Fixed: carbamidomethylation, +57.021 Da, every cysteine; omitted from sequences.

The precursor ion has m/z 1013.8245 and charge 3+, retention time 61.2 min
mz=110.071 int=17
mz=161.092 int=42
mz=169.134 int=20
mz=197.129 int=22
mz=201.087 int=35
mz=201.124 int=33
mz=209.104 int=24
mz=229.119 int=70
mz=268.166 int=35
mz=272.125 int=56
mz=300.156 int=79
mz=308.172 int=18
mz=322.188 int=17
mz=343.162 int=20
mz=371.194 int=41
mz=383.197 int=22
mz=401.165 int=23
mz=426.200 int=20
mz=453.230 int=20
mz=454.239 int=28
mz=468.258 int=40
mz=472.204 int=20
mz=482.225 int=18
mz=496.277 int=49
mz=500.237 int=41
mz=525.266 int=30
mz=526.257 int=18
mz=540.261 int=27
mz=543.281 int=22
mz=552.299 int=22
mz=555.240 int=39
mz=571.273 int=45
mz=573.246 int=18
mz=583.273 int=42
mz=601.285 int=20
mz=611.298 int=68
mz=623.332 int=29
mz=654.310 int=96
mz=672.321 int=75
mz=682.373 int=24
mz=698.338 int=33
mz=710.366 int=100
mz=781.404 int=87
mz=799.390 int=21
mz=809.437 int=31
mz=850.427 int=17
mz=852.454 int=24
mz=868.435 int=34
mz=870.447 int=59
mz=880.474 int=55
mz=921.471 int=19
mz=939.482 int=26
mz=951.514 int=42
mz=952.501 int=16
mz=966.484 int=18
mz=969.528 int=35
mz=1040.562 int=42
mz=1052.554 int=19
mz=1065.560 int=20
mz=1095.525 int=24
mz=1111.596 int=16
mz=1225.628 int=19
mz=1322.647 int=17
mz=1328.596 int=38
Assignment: VEAAEATPVALDSDTSGAENAAVSAMLHAVAA [0.99]
PTMs: none
Chemical formula: C127H207N35O49S
Bond coverage: 16 of 31
Source protein: Coiled-coil domain-containing protein 97 (CCDC97, Q96F63)
Residues: 41-72
Organism: Homo sapiens
Annotated peaks:
mz=110.071 int=17 immonium H
mz=161.092 int=42 y2
mz=169.134 int=20 int PV-CO
mz=197.129 int=22 int PV
mz=201.087 int=35 int EA
mz=201.124 int=33 a2
mz=209.104 int=24 int HA
mz=229.119 int=70 b2
mz=268.166 int=35 int PVA
mz=272.125 int=56 int EAA
mz=300.156 int=79 b3
mz=308.172 int=18 int HAV
mz=322.188 int=17 int LHA
mz=343.162 int=20 int AAEA
mz=371.194 int=41 b4
mz=383.197 int=22 unknown
mz=401.165 int=23 int EAAE
mz=426.200 int=20 unknown
mz=453.230 int=20 int AMLH
mz=454.239 int=28 unknown
mz=468.258 int=40 y5
mz=472.204 int=20 unknown
mz=482.225 int=18 b5-H2O
mz=496.277 int=49 int PVALD
mz=500.237 int=41 b5
mz=525.266 int=30 unknown
mz=526.257 int=18 unknown
mz=540.261 int=27 unknown
mz=543.281 int=22 a6
mz=552.299 int=22 unknown
mz=555.240 int=39 unknown
mz=571.273 int=45 b6
mz=573.246 int=18 unknown
mz=583.273 int=42 unknown
mz=601.285 int=20 unknown
mz=611.298 int=68 unknown
mz=623.332 int=29 unknown
mz=654.310 int=96 b7-H2O
mz=672.321 int=75 b7
mz=682.373 int=24 unknown
mz=698.338 int=33 unknown
mz=710.366 int=100 unknown
mz=781.404 int=87 unknown
mz=799.390 int=21 unknown
mz=809.437 int=31 unknown
mz=850.427 int=17 b9-H2O
mz=852.454 int=24 unknown
mz=868.435 int=34 b9
mz=870.447 int=59 y9
mz=880.474 int=55 unknown
mz=921.471 int=19 b10-H2O
mz=939.482 int=26 b10
mz=951.514 int=42 y10-H2O
mz=952.501 int=16 unknown
mz=966.484 int=18 unknown
mz=969.528 int=35 y10
mz=1040.562 int=42 y11
mz=1052.554 int=19 b11
mz=1065.560 int=20 unknown
mz=1095.525 int=24 unknown
mz=1111.596 int=16 y12
mz=1225.628 int=19 y13
mz=1322.647 int=17 unknown
mz=1328.596 int=38 unknown

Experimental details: This sample is of Homo sapiens origin. Fragmentation was done with HCD.